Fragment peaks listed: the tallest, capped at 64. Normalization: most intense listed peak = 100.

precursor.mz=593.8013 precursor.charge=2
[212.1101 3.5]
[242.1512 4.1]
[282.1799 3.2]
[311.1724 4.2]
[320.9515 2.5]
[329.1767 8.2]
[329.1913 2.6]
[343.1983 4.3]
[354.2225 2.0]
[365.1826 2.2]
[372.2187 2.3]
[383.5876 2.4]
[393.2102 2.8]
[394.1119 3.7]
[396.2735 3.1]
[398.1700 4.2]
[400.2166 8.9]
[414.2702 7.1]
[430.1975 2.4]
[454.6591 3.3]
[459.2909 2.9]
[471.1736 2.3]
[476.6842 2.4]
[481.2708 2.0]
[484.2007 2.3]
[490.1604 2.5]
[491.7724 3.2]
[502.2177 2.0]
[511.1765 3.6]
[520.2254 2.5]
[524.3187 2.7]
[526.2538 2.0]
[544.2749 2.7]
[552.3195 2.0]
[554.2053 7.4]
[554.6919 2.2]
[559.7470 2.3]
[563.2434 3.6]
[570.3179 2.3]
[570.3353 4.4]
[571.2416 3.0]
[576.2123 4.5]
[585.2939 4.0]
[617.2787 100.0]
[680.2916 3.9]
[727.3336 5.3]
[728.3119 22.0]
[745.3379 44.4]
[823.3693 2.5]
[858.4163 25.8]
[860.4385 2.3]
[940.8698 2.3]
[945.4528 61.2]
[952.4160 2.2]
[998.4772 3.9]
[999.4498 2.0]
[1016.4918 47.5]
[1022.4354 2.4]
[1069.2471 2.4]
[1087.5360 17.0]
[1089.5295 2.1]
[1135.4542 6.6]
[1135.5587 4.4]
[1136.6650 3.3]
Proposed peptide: VAASLQPEEDK (99%)
Modifications: none; Monoisotopic mass: 1185.5877 Da; Precursor error: +0.3 ppm; Matched intensity: 74%; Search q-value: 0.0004; Organism: Pichia kluyveri; Measured neutral mass: 1185.588 Da; Order not fixed by the main ion series: E8-K11
Labelled peaks: y_4 at 520.23 | y_5 +P at 617.28 | y_6 +Q at 745.34 | y_7 +L at 858.42 | y_8 +S at 945.45 | y_9 +A at 1016.49 | y_10 +A at 1087.54 | y_10++ at 544.27 | b_3 +VAA at 242.15 | b_4 +S at 329.18 | b_6 +LQ at 570.32 | y_4-H2O at 502.22 | y_6-H2O at 727.33 | y_6-NH3 at 728.31 | y_9-H2O at 998.48 | y_9-NH3 at 999.45 | b_4-H2O at 311.17 | b_6-H2O at 552.32 | p-NH3++ at 585.29 | internal AASL at 343.20 | internal ASLQ at 400.22 | internal PEED at 471.17

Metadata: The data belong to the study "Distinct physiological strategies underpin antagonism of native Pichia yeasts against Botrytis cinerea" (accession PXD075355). The study covers Pichia kudriavzevii and Pichia kluyveri. Conditions of this sample: material: cells from culture; treatment: mono-culture. The peptides come from proteins digested with trypsin. Instrument used: timsTOF Pro.